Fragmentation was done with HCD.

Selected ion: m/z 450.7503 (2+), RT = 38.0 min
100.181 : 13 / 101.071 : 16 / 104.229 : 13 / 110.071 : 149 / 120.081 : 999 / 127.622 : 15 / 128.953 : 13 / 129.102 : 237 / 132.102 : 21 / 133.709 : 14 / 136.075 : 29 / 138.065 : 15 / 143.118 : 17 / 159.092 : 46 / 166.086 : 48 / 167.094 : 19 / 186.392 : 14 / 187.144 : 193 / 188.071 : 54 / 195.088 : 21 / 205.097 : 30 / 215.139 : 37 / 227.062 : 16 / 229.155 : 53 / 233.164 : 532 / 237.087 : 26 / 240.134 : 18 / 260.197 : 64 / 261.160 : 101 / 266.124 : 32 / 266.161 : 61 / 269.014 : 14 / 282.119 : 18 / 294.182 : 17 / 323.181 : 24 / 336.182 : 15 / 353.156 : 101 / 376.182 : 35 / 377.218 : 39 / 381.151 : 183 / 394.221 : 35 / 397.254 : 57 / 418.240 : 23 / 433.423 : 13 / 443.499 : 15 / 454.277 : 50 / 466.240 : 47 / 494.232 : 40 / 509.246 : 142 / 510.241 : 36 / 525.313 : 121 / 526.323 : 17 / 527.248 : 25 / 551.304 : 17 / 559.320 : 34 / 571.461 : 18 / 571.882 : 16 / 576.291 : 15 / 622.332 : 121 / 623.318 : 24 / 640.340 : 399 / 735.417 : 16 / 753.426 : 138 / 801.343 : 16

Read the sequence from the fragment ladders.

For the precursor at m/z 450.7503 in charge state 2+, the neutral mass is 899.486 Da.

The y-ion series, read from the C-terminus, with a start of 19.018 (water plus a proton):
y1 132.102: +113.084 = L/I
y2 260.197: +128.095 = K
y3 397.254: +137.057 = H
y4 454.277: +57.023 = G
y5 525.313: +71.036 = A
y6 640.340: +115.027 = D
y7 753.426: +113.086 = L/I
The last y ion falls 147.07 short of MH+, which corresponds to F

The b ions, taken from the N-terminus, build up from a proton (1.007):
b2 261.160: +260.153 = a gap that may be F + L/I (this step gives no order)
b3 376.182: +115.022 = D

Peptide match FLDAGHKL; calc. mass 899.487 Da. Telling L from I takes more than these masses.

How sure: 0.99
Matched peaks: 132.102 = y1 | 260.197 = y2 | 397.254 = y3 | 454.277 = y4 | 525.313 = y5 | 640.340 = y6 | 753.426 = y7 | 377.218 = y7++ | 261.160 = b2 | 376.182 = b3 | 622.332 = y6-H2O | 623.318 = y6-NH3 | 735.417 = y7-H2O | 233.164 = a2 | 167.094 = int. GH-CO | 195.088 = int. GH | 266.124 = int. AGH | 266.161 = int. HK | 323.181 = int. GHK | 381.151 = int. DAGH | 394.221 = int. AGHK | 110.071 = immonium H | 120.081 = immonium F